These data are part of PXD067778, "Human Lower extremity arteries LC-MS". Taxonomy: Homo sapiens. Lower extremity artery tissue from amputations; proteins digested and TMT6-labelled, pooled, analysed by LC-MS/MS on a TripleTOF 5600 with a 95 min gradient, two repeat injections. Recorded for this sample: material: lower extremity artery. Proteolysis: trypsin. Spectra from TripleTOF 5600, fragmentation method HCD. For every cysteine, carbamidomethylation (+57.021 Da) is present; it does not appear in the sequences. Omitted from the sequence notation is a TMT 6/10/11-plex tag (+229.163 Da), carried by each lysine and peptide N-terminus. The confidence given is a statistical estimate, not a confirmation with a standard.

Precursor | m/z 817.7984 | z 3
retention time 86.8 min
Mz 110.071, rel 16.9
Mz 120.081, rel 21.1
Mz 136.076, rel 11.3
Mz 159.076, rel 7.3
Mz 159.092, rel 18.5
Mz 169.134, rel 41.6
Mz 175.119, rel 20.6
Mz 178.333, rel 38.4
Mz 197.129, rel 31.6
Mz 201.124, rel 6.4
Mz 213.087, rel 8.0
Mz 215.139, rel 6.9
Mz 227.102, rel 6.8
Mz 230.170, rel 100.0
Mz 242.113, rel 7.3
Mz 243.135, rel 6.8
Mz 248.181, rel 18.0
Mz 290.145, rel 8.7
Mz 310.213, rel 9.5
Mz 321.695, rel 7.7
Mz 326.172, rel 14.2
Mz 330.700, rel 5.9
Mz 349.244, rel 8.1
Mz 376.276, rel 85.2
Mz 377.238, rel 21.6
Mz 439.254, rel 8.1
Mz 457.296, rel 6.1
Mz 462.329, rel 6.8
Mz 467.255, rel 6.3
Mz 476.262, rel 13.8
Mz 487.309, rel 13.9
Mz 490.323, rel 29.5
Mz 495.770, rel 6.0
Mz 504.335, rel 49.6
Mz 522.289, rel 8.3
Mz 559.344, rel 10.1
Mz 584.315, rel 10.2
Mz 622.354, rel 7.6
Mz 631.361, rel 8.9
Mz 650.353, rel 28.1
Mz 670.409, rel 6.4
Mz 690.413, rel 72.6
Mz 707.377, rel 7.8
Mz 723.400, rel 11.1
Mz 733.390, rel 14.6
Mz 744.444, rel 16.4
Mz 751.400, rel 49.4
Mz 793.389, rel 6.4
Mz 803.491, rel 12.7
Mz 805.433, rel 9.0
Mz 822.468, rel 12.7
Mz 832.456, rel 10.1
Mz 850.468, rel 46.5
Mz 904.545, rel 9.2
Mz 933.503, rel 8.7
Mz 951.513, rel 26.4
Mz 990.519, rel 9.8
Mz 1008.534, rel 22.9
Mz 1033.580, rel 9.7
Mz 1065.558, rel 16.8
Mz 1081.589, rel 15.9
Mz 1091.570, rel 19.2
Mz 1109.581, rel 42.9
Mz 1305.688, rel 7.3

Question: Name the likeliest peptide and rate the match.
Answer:
1. FICTVTGTPVIETIWQK, probability 99%

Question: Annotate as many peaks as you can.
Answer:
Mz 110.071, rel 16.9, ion none
Mz 120.081, rel 21.1, ion immonium F
Mz 136.076, rel 11.3, ion none
Mz 159.076, rel 7.3, ion internal TG
Mz 159.092, rel 18.5, ion immonium W
Mz 169.134, rel 41.6, ion internal PV-CO
Mz 175.119, rel 20.6, ion none
Mz 178.333, rel 38.4, ion none
Mz 197.129, rel 31.6, ion internal PV
Mz 201.124, rel 6.4, ion internal TV
Mz 213.087, rel 8.0, ion none
Mz 215.139, rel 6.9, ion internal TI
Mz 227.102, rel 6.8, ion none
Mz 230.170, rel 100.0, ion intact tag
Mz 242.113, rel 7.3, ion none
Mz 243.135, rel 6.8, ion internal IE
Mz 248.181, rel 18.0, ion none
Mz 290.145, rel 8.7, ion none
Mz 310.213, rel 9.5, ion internal PVI
Mz 321.695, rel 7.7, ion none
Mz 326.172, rel 14.2, ion none
Mz 330.700, rel 5.9, ion none
Mz 349.244, rel 8.1, ion a1
Mz 376.276, rel 85.2, ion y1
Mz 377.238, rel 21.6, ion b1
Mz 439.254, rel 8.1, ion internal PVIE
Mz 457.296, rel 6.1, ion none
Mz 462.329, rel 6.8, ion a2
Mz 467.255, rel 6.3, ion none
Mz 476.262, rel 13.8, ion none
Mz 487.309, rel 13.9, ion y2-NH3
Mz 490.323, rel 29.5, ion b2
Mz 495.770, rel 6.0, ion none
Mz 504.335, rel 49.6, ion y2
Mz 522.289, rel 8.3, ion none
Mz 559.344, rel 10.1, ion none
Mz 584.315, rel 10.2, ion none
Mz 622.354, rel 7.6, ion a3
Mz 631.361, rel 8.9, ion none
Mz 650.353, rel 28.1, ion b3
Mz 670.409, rel 6.4, ion none
Mz 690.413, rel 72.6, ion y3
Mz 707.377, rel 7.8, ion none
Mz 723.400, rel 11.1, ion none
Mz 733.390, rel 14.6, ion b4-H2O
Mz 744.444, rel 16.4, ion none
Mz 751.400, rel 49.4, ion b4
Mz 793.389, rel 6.4, ion none
Mz 803.491, rel 12.7, ion y4
Mz 805.433, rel 9.0, ion none
Mz 822.468, rel 12.7, ion a5
Mz 832.456, rel 10.1, ion b5-H2O
Mz 850.468, rel 46.5, ion b5
Mz 904.545, rel 9.2, ion y5
Mz 933.503, rel 8.7, ion b6-H2O
Mz 951.513, rel 26.4, ion b6
Mz 990.519, rel 9.8, ion b7-H2O
Mz 1008.534, rel 22.9, ion b7
Mz 1033.580, rel 9.7, ion y6
Mz 1065.558, rel 16.8, ion none
Mz 1081.589, rel 15.9, ion a8
Mz 1091.570, rel 19.2, ion b8-H2O
Mz 1109.581, rel 42.9, ion b8
Mz 1305.688, rel 7.3, ion none

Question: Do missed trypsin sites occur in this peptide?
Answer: Zero missed sites.

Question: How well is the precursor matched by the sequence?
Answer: That is an error of +3.5 ppm, since the calculated m/z is 817.7956.

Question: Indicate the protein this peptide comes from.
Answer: Titin (TTN, Q8WZ42), residues 4497 to 4513.